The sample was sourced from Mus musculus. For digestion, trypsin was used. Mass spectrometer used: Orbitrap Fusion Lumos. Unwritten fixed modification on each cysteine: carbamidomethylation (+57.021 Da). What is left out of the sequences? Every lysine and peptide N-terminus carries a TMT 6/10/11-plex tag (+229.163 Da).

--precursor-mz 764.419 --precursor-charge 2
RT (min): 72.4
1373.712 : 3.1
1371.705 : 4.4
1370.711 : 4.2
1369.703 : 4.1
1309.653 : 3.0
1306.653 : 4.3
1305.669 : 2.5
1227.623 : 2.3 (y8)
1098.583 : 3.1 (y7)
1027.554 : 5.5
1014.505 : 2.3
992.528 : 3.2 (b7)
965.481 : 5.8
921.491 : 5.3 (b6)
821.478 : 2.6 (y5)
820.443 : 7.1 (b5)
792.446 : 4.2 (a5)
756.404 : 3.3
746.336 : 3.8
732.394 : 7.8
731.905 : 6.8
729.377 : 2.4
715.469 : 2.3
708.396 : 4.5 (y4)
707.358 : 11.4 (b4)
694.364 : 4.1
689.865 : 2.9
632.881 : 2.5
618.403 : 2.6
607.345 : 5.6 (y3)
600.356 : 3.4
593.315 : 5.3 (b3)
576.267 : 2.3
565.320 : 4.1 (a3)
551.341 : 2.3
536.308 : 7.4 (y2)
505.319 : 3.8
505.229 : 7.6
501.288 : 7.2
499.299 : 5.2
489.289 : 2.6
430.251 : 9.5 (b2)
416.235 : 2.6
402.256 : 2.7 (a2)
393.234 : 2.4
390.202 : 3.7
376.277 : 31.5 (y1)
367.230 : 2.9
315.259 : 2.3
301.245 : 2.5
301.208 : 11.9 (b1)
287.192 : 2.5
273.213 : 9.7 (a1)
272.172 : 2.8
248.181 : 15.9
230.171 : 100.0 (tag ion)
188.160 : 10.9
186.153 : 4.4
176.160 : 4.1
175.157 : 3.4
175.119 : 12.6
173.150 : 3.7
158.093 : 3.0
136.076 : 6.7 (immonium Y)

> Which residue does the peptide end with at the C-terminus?
The residue is lysine (K).

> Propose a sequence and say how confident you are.
AEYNLTACK (99%)